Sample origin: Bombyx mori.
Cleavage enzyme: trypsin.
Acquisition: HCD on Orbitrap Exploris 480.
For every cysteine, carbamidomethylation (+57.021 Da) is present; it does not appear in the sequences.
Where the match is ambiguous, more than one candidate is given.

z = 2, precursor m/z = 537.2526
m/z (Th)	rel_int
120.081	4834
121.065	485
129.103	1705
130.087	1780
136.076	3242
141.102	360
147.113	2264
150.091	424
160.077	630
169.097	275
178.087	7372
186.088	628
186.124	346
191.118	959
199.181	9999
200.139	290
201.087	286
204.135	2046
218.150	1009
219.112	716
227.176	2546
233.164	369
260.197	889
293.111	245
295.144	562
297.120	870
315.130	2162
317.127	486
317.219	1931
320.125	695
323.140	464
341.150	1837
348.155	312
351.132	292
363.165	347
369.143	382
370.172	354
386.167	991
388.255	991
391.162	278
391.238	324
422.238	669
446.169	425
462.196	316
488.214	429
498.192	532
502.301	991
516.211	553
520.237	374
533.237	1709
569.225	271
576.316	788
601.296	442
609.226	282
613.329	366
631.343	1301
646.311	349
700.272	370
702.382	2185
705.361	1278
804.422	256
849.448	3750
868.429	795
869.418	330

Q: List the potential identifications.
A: [Acetyl]-YYEANMIK, 90%

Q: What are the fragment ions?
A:
147.113,y1
260.197,y2
391.238,y3
576.316,y5
705.361,y6
868.429,y7
369.143,b2
498.192,b3
569.225,b4
129.103,y1-H2O
130.087,y1-NH3
351.132,b2-H2O
178.087,a1
341.150,a2
297.120,internal EAN-H2O
315.130,internal EAN
317.127,internal ANM
446.169,internal EANM
136.076,imm. Y

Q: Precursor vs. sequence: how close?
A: The error is +0.7 ppm, given a calculated m/z of 537.2522.

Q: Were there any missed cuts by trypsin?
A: Missed sites: 0.